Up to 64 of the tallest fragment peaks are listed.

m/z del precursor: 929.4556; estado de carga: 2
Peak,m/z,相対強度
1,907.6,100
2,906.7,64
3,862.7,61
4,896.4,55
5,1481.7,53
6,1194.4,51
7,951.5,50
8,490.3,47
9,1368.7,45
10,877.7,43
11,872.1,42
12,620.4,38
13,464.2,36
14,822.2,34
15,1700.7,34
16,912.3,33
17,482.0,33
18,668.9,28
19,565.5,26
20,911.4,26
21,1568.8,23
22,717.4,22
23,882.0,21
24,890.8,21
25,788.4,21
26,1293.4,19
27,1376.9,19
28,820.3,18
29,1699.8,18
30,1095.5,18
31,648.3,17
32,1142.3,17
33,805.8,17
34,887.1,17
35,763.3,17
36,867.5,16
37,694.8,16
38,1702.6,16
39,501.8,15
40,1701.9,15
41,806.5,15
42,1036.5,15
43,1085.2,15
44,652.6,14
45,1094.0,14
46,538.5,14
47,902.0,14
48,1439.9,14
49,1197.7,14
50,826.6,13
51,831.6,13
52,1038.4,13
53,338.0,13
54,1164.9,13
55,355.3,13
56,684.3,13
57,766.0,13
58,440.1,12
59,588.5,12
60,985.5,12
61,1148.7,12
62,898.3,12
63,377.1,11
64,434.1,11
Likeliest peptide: [TMT6plex]-FSTVTGESGSADTVRD - almost certain
Intensity explained: 34%
Backbone bonds with an ion: 10 of 15
Taxon: Mus musculus
Precursor neutral mass: 1856.897 Da
Specificity: one end was not made by the enzyme
Order not fixed by the main ion series: T5-G6, S10-D12, T13-V14, R15-D16
Explained peaks: 377.1 = b1; 464.2 = b2; 490.3 = y4; 565.5 = b3; 763.3 = y7; 820.3 = y8; 907.6 = y9; 951.5 = b7; 1036.5 = y10; 1038.4 = b8; 1095.5 = b9; 1194.4 = y12; 1293.4 = y13; 1368.7 = b12; 1481.7 = y15; 1568.8 = b14

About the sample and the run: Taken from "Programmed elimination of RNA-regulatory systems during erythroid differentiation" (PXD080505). Species listed for the study: Homo sapiens and Mus musculus. Sample details: material: sorted blood reticulocytes; method: TMT multiplexed, SPS-MS3 with FAIMS; fraction: BPRP fraction 02. Protein digestion was performed with trypsin. The fragments were produced by CID. Fragment m/z values are accurate only to about 0.5.